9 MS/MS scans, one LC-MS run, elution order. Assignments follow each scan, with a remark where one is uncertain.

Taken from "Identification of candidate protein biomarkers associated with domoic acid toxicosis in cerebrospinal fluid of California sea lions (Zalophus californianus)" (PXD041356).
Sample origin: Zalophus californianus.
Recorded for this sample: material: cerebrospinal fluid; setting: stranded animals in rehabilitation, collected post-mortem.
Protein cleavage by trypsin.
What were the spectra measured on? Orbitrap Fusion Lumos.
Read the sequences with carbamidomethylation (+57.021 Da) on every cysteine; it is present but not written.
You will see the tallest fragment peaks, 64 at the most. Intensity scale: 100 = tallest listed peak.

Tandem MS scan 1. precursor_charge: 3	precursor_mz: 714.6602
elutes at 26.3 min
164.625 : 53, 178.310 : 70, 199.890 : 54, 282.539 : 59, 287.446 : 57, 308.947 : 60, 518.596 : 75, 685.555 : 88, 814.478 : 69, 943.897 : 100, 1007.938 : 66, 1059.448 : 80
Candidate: unassigned
Precursor neutral mass: 2140.959 Da

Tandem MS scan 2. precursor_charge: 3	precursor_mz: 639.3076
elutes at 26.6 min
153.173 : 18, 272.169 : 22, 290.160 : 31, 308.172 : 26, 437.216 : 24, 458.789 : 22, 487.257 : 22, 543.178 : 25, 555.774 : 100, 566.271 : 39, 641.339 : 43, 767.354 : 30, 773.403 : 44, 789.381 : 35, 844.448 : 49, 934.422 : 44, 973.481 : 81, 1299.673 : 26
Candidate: no reliable match
Precursor neutral mass: 1914.901 Da

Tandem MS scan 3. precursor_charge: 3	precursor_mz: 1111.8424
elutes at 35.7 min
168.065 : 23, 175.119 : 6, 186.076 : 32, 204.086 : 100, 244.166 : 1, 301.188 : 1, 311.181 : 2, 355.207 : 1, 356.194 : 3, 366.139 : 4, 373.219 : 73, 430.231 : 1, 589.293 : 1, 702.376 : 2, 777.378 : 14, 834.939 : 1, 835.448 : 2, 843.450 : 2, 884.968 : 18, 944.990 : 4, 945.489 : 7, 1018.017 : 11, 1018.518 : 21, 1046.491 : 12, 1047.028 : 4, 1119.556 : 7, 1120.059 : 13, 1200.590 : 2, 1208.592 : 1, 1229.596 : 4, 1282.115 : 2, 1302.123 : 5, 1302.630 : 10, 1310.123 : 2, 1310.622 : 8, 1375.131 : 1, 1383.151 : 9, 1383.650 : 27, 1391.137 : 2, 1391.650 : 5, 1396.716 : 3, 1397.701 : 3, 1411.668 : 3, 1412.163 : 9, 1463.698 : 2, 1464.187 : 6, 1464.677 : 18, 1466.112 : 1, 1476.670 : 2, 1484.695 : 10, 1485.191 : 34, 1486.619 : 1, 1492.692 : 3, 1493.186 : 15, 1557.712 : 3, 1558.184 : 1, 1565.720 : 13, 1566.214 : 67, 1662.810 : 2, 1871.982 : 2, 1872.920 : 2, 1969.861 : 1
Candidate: unassigned
Precursor neutral mass: 3332.505 Da

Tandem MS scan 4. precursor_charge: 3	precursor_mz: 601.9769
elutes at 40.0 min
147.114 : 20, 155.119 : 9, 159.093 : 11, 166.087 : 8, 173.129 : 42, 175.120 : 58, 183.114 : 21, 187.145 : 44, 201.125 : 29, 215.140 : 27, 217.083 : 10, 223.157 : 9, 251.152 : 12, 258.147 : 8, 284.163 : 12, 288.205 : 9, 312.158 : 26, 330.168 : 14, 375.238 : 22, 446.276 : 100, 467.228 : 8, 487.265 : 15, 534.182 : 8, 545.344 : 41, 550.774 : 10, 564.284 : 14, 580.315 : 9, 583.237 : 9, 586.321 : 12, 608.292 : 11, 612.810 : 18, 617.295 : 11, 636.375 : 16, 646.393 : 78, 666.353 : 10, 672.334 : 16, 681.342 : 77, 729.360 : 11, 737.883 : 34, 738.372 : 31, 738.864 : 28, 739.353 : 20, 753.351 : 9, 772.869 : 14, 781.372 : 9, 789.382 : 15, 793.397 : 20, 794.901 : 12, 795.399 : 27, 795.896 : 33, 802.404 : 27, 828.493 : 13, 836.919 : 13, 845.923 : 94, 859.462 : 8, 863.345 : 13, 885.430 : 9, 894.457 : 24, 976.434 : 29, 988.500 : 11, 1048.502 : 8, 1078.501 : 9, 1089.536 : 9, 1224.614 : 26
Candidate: no reliable match
Precursor neutral mass: 1802.909 Da

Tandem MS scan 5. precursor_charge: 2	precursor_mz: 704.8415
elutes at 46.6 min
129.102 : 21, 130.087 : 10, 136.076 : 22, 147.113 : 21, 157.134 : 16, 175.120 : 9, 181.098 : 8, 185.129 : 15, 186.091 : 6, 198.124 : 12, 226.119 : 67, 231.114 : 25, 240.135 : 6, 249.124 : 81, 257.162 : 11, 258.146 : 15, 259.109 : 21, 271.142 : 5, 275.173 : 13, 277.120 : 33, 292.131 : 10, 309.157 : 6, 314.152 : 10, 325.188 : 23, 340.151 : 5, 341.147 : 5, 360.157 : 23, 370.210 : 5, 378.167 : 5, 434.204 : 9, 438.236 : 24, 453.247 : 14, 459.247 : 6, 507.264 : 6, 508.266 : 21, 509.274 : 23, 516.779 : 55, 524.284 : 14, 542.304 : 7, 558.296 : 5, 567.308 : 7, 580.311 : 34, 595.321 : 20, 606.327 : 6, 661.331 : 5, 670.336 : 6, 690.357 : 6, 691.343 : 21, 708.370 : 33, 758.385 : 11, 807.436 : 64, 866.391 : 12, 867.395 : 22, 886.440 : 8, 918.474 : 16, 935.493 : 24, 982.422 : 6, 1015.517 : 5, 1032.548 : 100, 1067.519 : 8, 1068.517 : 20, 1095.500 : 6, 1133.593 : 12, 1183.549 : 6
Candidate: none found
Precursor neutral mass: 1407.668 Da
Some peaks fit a peptide that may have been co-isolated: EFTPQVQAAYQK, charge 2, m/z 705.36; its peaks: y1 = 147.113, y2 = 275.173, b2 = 277.120, b3 = 378.167, y3 = 438.236, y4 = 509.274, y5 = 580.311, y6 = 708.370, y7 = 807.436, y8 = 935.493, y9 = 1032.548, y10 = 1133.593

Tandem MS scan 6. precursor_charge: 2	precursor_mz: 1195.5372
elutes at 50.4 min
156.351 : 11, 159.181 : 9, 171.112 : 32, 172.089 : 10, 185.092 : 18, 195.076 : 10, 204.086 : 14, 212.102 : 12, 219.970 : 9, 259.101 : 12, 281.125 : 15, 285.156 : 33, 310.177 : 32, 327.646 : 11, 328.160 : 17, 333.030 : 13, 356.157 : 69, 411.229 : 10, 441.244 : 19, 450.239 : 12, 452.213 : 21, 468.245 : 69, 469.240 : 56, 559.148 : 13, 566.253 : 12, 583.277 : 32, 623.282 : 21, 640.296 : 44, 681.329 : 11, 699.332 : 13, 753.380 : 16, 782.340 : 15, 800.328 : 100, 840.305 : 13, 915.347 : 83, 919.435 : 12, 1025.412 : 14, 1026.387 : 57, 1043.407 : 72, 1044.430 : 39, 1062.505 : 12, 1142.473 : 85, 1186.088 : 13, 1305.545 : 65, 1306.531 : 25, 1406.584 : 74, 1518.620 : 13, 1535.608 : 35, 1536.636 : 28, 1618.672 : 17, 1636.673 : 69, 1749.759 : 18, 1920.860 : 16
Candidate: unidentified
Precursor neutral mass: 2389.060 Da

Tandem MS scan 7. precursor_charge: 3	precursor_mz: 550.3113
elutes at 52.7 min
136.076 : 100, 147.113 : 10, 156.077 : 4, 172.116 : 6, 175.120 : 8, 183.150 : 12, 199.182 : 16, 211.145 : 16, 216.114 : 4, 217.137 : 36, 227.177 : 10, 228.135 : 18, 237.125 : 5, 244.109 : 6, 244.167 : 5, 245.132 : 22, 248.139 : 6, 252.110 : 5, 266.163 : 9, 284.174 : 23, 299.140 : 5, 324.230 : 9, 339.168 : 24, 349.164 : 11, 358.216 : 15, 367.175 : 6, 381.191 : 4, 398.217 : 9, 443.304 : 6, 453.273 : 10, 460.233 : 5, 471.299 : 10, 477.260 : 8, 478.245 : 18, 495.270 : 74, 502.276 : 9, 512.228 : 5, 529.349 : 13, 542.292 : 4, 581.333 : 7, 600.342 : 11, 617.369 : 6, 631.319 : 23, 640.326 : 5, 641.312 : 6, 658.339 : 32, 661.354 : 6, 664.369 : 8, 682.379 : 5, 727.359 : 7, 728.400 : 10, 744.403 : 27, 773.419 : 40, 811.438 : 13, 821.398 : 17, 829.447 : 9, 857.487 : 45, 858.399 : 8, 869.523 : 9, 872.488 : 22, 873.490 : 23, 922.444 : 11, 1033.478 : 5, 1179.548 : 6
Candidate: unidentified
Precursor neutral mass: 1647.912 Da
Some peaks fit a peptide that may have been co-isolated: FPLIEQTYYPNHK, charge 3, m/z 550.62; its peaks: y1 = 147.113, y2 = 284.174, y3 = 398.217, b4 = 471.299, y4 = 495.270, b5 = 600.342, b6 = 728.400, y6 = 821.398, b7 = 829.447, y7 = 922.444, y9 = 1179.548

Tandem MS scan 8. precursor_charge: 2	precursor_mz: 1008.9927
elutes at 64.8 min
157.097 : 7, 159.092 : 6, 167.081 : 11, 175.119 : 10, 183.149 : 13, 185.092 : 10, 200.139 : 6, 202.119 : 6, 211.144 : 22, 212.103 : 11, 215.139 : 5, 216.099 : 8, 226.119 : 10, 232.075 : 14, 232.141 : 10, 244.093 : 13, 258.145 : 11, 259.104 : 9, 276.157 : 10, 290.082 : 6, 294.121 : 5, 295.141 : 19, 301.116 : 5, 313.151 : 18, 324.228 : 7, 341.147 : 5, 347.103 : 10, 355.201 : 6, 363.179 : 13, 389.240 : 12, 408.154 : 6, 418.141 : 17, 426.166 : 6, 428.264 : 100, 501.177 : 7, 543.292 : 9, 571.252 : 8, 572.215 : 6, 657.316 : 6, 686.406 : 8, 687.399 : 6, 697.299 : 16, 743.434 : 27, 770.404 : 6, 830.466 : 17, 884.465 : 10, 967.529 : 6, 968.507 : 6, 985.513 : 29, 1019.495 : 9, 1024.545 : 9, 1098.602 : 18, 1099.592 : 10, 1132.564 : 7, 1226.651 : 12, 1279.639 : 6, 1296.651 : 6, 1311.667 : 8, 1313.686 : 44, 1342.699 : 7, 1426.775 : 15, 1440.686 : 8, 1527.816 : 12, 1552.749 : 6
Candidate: unassigned
Precursor neutral mass: 2015.971 Da
Some peaks fit a peptide that may have been co-isolated: ACADATLSQITNNIDPVGR, charge 2, m/z 1008.50; its peaks: y1 = 175.119, b2 = 232.075, y2 = 232.141, b4 = 418.141, y4 = 428.264, y5 = 543.292, y9 = 985.513, y11 = 1226.651, y12 = 1313.686, y14 = 1527.816

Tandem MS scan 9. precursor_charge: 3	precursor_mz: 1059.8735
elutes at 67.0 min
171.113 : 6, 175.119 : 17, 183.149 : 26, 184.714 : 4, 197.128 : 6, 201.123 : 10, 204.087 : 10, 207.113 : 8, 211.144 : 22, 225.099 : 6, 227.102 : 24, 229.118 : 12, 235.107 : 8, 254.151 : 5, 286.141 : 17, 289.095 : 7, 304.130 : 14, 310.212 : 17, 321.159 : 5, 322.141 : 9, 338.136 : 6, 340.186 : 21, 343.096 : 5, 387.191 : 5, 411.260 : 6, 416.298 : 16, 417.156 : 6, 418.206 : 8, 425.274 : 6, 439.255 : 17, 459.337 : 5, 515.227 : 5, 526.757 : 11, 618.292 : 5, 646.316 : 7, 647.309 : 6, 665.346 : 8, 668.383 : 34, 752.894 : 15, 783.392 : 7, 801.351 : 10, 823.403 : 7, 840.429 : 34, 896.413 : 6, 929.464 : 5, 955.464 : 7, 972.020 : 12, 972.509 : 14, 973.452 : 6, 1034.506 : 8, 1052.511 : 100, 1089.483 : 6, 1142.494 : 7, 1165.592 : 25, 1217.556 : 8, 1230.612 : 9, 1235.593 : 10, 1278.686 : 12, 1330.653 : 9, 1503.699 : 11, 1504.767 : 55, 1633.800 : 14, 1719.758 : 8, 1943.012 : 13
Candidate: unknown
Precursor neutral mass: 3176.599 Da